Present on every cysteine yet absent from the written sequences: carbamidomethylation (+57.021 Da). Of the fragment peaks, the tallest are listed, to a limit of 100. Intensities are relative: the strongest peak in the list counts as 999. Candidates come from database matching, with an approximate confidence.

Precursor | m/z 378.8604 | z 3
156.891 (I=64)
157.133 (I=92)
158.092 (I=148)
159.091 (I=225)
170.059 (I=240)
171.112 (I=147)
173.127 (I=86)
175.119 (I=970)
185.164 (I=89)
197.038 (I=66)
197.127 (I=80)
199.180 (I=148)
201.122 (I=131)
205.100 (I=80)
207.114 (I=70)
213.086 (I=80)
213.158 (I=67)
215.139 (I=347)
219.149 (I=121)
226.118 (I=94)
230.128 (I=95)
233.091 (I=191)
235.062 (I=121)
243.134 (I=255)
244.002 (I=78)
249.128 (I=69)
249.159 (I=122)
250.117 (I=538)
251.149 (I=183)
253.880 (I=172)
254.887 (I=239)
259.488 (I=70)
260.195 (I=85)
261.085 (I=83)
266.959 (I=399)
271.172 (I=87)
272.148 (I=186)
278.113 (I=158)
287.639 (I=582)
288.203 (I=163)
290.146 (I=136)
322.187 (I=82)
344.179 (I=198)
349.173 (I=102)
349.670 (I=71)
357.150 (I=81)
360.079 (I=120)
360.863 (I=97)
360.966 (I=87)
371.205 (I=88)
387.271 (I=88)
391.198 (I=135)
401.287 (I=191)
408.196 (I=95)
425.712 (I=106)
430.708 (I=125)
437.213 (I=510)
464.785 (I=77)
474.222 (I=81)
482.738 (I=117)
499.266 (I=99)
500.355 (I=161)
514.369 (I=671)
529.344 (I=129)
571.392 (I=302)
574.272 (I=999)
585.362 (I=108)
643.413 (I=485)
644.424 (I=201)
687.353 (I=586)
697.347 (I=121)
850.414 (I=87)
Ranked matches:
1. GLNYLHFDR (99%)
Molecular formula: C52H75N15O14; Monoisotopic mass: 1133.5618 Da; Precursor mass error: -2.1 ppm; Explained intensity: 35%; Cleavages seen: 7 of 8; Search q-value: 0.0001; Order not shown by the fragments: G1-L2
What each peak is: y1 at 175.119 | y2 at 290.146 | y3 at 437.213 | y4 at 574.272 | y4^2 at 287.639 | y5 at 687.353 | y5^2 at 344.179 | y6 at 850.414 | y6^2 at 425.712 | y7^2 at 482.738 | b2 at 171.112 | y1-NH3 at 158.092 | y7-NH3^2 at 474.222 | LNY internal at 391.198

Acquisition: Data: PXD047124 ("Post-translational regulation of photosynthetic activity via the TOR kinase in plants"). Sample source (organism): Nicotiana benthamiana. Experimental condition: material: leaf; treatment: biotin labelling; time: 2 h; extract: streptavidin enrichment of biotinylated proteins. The digesting enzyme was trypsin. Instrument = Q Exactive; fragmentation = HCD.